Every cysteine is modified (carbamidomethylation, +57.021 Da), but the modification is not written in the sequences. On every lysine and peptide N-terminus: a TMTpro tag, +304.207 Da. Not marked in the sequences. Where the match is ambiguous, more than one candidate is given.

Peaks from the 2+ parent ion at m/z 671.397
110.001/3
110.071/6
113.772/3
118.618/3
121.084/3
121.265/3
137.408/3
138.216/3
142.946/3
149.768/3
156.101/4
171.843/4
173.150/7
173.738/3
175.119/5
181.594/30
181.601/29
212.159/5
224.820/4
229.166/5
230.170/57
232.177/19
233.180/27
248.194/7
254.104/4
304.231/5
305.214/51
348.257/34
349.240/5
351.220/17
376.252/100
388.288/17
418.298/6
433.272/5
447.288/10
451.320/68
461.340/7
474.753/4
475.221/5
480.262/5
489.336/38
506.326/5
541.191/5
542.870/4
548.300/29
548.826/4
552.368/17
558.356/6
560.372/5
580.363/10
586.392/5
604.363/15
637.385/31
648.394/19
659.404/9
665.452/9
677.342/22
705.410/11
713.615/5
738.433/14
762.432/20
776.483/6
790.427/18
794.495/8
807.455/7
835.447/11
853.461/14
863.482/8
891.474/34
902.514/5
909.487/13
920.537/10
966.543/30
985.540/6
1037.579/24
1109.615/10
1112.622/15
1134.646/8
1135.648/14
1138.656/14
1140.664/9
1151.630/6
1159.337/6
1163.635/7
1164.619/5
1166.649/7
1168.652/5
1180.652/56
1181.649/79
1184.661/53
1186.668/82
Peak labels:
- 451.320: y1 +K
- 580.363: y2 +E
- 637.385: y3 +G
- 738.433: y4 +T
- 853.461: y5 +S[Formyl]
- 966.543: y6 +L
- 376.252: b1 +A
- 489.336: b2 +L
- 604.363: b3 +S[Formyl]
- 705.410: b4 +T
- 762.432: b5 +G
- 891.474: b6 +E
- 835.447: y5-H2O
- 348.257: a1
- 461.340: a2
- 863.482: a6
- 305.214: cleaved tag
Putative peptide: ALS[Formyl]TGEK (0.90) / AGDELTK (0.05)
Modified residues: formylation on S3
Calculated mass: 1340.7797 Da
Explained intensity: 35%
Backbone bonds with an ion: 6 of 6
Organism: Mus musculus
Neutral mass: 1340.779 Da
Residues whose order the peaks leave open: none

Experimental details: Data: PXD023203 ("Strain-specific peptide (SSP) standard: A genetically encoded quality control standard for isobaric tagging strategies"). Origin (species): Mus musculus. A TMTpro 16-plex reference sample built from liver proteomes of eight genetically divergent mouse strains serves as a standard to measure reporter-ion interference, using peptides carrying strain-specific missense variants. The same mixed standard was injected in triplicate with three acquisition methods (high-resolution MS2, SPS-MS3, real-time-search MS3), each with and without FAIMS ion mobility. Conditions of this sample: material: liver; mixed channels: liver from 8 mouse strains (129S1/SvImJ, A/J, C57BL/6J, CAST/EiJ, NOD/ShiLtJ, NZO/HlLtJ, PWK/PhJ, WSB/EiJ). The peptides come from proteins digested with trypsin. MS2 spectra: HCD, acquired on Orbitrap Eclipse.